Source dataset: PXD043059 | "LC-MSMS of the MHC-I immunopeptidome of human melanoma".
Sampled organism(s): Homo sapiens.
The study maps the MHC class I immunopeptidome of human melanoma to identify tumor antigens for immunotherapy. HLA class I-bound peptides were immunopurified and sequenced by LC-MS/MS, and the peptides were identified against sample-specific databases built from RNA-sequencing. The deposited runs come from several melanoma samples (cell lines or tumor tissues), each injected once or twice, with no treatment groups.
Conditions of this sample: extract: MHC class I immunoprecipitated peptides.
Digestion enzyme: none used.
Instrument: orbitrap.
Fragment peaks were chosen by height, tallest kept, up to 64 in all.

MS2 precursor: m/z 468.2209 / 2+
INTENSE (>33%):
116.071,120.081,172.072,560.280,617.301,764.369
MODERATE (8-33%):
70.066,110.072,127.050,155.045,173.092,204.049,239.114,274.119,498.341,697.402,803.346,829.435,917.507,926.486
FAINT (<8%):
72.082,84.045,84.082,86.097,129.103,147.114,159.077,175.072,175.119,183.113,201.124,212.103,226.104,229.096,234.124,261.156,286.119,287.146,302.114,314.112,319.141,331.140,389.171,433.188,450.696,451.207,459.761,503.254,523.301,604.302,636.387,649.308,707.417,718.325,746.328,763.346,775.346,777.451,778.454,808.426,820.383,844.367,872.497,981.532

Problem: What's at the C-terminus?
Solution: P, that is, proline.

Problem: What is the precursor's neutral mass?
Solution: Computed: 934.427 Da. Method: (m/z − 1.00728) × 2.

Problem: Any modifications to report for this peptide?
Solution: No reportable modification.

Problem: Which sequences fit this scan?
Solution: GNFGGRSSGP, probability 0.99

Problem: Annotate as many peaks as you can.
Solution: 70.07 imm P, 116.07 y1, 120.08 imm F, 155.05 b2-NH3, 172.07 b2, 173.09 y2, 175.07 int(SS), 302.11 b3-NH3, 319.14 b3, 433.19 b5, 503.25 y5, 560.28 y6, 617.30 y7, 746.33 b8-NH3, 763.35 b8, 764.37 y8, 803.35 b9-NH3

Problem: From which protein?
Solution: Heterogeneous nuclear ribonucleoprotein A1 (HNRNPA1, P09651), residues 331 to 340 (shared; other genes: 1).

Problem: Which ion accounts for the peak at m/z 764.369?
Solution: You are looking at y8 at m/z 764.369, which corresponds to the last 8 residues (FGGRSSGP), charge 1+.

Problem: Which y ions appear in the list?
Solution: y1, y2, y5, y6, y7 and y8.